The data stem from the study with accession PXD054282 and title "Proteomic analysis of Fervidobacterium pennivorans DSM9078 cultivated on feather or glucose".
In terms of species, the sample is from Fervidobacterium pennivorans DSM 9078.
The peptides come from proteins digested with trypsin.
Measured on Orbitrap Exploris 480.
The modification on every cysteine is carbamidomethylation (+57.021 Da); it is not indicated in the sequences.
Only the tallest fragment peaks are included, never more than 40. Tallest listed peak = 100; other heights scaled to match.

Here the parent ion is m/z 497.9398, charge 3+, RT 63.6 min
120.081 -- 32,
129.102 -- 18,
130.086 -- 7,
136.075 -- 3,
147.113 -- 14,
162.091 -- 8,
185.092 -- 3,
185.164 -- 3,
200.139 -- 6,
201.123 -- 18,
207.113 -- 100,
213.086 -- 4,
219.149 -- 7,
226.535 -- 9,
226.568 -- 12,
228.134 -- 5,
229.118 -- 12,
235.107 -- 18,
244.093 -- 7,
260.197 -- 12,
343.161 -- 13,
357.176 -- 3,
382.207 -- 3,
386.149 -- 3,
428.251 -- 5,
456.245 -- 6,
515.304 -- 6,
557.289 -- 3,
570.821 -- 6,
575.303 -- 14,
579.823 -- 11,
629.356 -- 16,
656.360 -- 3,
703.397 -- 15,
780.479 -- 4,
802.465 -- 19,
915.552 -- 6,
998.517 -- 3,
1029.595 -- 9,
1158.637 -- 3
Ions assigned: 120.08 imm F, 129.10 y1-H2O, 130.09 y1-NH3, 147.11 y1, 200.14 internal NI-CO, 201.12 internal VE-CO, 207.11 a2, 228.13 internal NI, 229.12 internal VE, 235.11 b2, 244.09 internal EN, 260.20 y2, 343.16 internal VEN, 357.18 internal ENI, 456.25 internal VENI, 515.30 y9^2, 557.29 y5-H2O, 570.82 y10-H2O^2, 575.30 y5, 579.82 y10^2, 629.36 y11^2, 703.40 y6, 802.47 y7, 915.55 y8, 1029.60 y9, 1158.64 y10
Rank 1: SFVENIVKGEELK 0.99
Calculated monoisotopic mass: 1490.7981 Da | Explained intensity: 84% | Species: Fervidobacterium pennivorans | Residues the ladder does not order: S1-F2, G9-E11